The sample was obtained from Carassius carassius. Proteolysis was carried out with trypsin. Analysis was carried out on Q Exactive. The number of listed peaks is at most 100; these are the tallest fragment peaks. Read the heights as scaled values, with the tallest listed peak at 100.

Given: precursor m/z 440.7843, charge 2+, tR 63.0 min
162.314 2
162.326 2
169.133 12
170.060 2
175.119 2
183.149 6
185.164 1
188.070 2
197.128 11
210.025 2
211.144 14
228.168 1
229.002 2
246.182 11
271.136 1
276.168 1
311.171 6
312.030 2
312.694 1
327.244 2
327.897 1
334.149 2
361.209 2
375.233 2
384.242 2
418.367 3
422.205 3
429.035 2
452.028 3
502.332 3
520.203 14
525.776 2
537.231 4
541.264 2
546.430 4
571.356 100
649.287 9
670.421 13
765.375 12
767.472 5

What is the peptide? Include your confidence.
LPVPVISR - confident

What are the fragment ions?
169.133 (PV-CO internal), 175.119 (y(1)), 183.149 (a(2)), 197.128 (PV internal), 211.144 (b(2)), 375.233 (y(3)), 384.242 (y(7)^2), 571.356 (y(5)), 670.421 (y(6)), 767.472 (y(7))

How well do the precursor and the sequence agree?
The error is -0.2 ppm, given a calculated m/z of 440.7844.

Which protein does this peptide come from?
Uncharacterized protein LOC113100976 (LOC113100976, A0A6P6PJJ7, Carassius auratus), residues 131 to 138; number of other genes with the same peptide: 18.

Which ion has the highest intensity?
m/z 571.356 is due to y(5), that is, the last 5 residues (PVISR), charge 1+.

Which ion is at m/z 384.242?
The m/z 384.242 peak is y(7)^2, meaning the last 7 residues (PVPVISR), charge 2+.